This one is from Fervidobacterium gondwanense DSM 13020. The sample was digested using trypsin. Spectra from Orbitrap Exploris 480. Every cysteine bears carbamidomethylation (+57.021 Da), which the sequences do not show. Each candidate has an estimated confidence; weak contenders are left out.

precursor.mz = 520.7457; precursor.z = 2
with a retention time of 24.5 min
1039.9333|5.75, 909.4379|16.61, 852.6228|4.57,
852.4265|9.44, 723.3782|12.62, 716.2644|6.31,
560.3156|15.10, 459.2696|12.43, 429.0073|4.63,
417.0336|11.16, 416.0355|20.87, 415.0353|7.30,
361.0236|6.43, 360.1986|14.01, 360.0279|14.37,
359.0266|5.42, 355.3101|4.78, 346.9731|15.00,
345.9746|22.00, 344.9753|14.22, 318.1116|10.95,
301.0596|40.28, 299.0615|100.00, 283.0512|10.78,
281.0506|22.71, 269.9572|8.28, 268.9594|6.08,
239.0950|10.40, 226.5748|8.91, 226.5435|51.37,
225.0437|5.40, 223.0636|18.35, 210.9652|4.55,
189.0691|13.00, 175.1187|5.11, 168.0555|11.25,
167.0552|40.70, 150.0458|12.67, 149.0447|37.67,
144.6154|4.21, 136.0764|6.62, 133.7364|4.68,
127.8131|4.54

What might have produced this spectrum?
MGEYTVGQR [near certain]

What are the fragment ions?
136.0764 = Y immonium | 175.1187 = y1 | 189.0691 = b2 | 318.1116 = b3 | 360.1986 = y3 | 459.2696 = y4 | 560.3156 = y5 | 723.3782 = y6 | 852.4265 = y7 | 909.4379 = y8

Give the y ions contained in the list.
y1, y3, y4, y5, y6, y7 and y8.